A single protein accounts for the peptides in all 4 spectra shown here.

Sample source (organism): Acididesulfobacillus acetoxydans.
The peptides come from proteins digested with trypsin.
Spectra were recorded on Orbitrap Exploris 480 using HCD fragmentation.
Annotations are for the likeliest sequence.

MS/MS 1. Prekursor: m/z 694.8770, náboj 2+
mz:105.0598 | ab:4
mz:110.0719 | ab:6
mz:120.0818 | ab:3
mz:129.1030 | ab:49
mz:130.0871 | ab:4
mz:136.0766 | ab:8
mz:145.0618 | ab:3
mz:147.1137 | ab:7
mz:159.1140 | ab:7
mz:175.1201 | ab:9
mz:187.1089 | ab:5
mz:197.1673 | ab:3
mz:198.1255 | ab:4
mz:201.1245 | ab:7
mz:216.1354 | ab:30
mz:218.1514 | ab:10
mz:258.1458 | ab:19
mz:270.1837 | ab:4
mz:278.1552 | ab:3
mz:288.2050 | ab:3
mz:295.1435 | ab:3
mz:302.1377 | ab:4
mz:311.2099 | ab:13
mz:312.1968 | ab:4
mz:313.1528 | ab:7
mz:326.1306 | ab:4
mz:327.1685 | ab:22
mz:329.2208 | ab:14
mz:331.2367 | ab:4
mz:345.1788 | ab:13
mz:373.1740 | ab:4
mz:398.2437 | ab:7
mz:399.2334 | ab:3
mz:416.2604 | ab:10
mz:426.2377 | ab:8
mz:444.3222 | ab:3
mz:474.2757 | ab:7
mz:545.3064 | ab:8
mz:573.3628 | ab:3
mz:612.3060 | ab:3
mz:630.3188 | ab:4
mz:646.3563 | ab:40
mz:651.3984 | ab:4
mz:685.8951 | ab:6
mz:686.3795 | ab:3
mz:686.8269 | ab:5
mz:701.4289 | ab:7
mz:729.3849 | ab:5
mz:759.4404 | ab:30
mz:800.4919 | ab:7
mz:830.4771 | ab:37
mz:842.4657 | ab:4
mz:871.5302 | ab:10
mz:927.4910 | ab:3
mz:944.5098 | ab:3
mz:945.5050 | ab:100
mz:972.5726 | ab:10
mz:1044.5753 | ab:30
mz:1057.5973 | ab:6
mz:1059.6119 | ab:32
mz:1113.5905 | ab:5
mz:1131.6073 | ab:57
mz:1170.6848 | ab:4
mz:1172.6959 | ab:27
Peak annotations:
175.1201: y1
288.2050: y2
416.2604: y3
545.3064: y4
646.3563: y5
759.4404: y6
830.4771: y7
945.5050: y8
1044.5753: y9
1131.6073: y10
145.0618: b2
258.1458: b3
345.1788: b4
630.3188: b7
399.2334: y3-17
927.4910: y8-18
1113.5905: y10-18
327.1685: b4-18
426.2377: b5-18
612.3060: b7-18
159.1140: int(SV-28)
187.1089: int(SV)
201.1245: int(IS)
302.1377: int(SVD)
373.1740: int(SVDA)
Top candidate: SGISVDAITEQIR [0.99]
Probably mixed in: SKLSTAVQELIAK [z=2] - y1 147.1137, b2 216.1354, y2 218.1514, b3 329.2208, y3 331.2367, y4 444.3222, y5 573.3628, y7 800.4919, y8 871.5302, b9 944.5098, y9 972.5726, b10 1057.5973, y10 1059.6119, b11 1170.6848, y11 1172.6959

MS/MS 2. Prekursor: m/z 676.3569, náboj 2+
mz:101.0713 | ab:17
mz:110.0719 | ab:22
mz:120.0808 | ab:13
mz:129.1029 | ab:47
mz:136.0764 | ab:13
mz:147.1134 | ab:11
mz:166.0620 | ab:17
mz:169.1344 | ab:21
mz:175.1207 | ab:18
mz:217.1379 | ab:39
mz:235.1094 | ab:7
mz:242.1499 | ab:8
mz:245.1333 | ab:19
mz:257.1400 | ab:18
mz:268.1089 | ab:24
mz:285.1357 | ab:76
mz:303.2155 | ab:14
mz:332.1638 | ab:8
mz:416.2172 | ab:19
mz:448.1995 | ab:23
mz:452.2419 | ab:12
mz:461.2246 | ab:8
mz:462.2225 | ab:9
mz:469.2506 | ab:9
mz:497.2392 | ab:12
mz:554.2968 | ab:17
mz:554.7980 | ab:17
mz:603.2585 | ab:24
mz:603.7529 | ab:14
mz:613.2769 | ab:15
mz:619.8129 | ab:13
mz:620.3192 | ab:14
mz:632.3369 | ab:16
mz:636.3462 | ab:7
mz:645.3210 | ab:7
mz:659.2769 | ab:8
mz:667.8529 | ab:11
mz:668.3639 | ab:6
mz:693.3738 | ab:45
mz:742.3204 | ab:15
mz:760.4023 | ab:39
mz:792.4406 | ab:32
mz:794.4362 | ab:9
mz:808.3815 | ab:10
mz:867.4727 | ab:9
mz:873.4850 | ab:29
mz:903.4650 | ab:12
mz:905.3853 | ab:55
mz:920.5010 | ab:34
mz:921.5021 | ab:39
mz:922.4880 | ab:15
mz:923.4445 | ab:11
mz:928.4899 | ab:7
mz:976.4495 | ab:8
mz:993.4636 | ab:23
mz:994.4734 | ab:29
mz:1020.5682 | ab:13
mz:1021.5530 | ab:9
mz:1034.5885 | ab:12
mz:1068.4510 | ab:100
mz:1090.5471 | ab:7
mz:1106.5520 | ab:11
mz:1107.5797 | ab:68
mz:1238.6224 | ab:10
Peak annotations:
147.1134: y1
303.2155: y2
632.3369: y5
760.4023: y6
873.4850: y7
1107.5797: y9
554.2968: y9^2
1238.6224: y10
619.8129: y10^2
245.1333: b2
332.1638: b3
129.1029: y1-18
1090.5471: y9-17
461.2246: b4-18
217.1379: a2
667.8529: precursor-17^2
101.0713: Q immonium
120.0808: F immonium
554.7980: y9^2 iso1
620.3192: y10^2 iso1
Top candidate: IMSFIQEEARK [0.99]
Probably mixed in: KTAATDGYNAIQVGFGEKR [z=3] - y1 175.1207, y5 636.3462, b7 645.3210, y6 693.3738, y7 792.4406, b8 808.3815, y8 920.5010, b10 993.4636, b11 1106.5520

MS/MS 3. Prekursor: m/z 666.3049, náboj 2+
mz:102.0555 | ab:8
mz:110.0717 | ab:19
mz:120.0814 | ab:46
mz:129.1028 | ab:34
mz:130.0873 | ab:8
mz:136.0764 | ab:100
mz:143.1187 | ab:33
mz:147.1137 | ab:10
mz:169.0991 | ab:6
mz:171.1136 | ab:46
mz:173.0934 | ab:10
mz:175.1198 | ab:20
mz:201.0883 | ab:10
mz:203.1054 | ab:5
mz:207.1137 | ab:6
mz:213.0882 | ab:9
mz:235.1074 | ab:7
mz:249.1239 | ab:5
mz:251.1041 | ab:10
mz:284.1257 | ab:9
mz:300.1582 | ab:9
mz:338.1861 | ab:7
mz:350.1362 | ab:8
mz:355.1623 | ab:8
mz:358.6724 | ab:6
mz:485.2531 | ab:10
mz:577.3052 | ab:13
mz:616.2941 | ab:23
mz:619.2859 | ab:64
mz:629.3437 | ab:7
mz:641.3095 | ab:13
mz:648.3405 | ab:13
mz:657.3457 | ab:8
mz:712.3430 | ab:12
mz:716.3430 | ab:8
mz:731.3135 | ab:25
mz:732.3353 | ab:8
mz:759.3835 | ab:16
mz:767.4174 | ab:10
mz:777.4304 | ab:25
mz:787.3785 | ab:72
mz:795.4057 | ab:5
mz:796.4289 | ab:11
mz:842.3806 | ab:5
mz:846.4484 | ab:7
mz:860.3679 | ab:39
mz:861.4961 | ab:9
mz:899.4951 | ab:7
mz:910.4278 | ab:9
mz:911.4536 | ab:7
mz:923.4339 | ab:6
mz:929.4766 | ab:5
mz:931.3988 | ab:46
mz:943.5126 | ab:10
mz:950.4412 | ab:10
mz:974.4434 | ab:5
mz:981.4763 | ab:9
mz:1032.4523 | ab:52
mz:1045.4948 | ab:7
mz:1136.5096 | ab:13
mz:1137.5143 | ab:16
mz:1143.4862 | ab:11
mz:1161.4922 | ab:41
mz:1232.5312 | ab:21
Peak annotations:
175.1198: y1
338.1861: y2
485.2531: y3
616.2941: y4
860.3679: y6
931.3988: y7
1032.4523: y8
1161.4922: y9
1232.5312: y10
171.1136: b2
300.1582: b3
1143.4862: y9-18
143.1187: a2
173.0934: int(TA)
201.0883: int(AE)
102.0555: E immonium
120.0814: F immonium
136.0764: Y immonium
Top candidate: VAETAEDMFYR [0.99]

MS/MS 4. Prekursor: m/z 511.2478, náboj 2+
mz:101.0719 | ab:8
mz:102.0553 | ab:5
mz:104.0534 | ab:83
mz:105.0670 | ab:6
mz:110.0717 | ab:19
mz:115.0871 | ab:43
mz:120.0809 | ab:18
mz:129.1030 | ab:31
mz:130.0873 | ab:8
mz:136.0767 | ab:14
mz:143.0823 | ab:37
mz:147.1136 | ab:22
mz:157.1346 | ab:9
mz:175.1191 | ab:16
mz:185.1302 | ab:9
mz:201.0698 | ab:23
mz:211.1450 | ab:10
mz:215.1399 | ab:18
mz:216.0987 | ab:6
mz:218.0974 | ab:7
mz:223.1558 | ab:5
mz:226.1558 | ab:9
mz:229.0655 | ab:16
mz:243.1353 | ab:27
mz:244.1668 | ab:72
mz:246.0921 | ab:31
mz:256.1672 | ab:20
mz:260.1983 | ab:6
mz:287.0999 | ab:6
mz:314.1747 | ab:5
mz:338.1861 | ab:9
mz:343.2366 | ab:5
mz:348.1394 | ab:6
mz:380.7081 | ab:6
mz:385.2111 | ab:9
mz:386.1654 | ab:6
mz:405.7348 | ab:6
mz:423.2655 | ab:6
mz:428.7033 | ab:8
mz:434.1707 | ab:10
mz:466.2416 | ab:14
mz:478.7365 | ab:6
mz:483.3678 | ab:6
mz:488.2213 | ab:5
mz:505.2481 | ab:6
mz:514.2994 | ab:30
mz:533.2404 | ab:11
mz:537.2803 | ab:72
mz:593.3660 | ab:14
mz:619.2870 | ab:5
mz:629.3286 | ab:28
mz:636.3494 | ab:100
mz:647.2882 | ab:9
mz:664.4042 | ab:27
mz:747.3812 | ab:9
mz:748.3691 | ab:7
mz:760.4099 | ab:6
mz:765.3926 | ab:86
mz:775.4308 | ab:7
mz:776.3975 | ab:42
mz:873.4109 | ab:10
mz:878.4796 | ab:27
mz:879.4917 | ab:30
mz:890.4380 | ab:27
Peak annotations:
147.1136: y1
244.1668: y2
343.2366: y3
514.2994: y5
629.3286: y6
776.3975: y7
890.4380: y8
246.0921: b2
129.1030: y1-18
130.0873: y1-17
226.1558: y2-18
873.4109: y8-17
229.0655: b2-17
218.0974: a2
287.0999: int(DGN)
434.1707: int(NFDG)
104.0534: M immonium
120.0809: F immonium
Top candidate: MNFDGNVPK [0.99]
Probably mixed in: AASQAGIYIK [z=2] - b2 143.0823, y2 260.1983, y3 423.2655, y5 593.3660, y6 664.4042, y8 879.4917

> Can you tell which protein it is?
Ribonucleoside-diphosphate reductase (DEACI_0682, A0A8S0VVS0).

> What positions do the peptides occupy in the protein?
MNFDGNVPK (1-9), VAETAEDMFYR (36-46), IMSFIQEEARK (751-761), SGISVDAITEQIR (1056-1068).

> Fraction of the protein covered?
covered=44; length=1198 residues; coverage=4%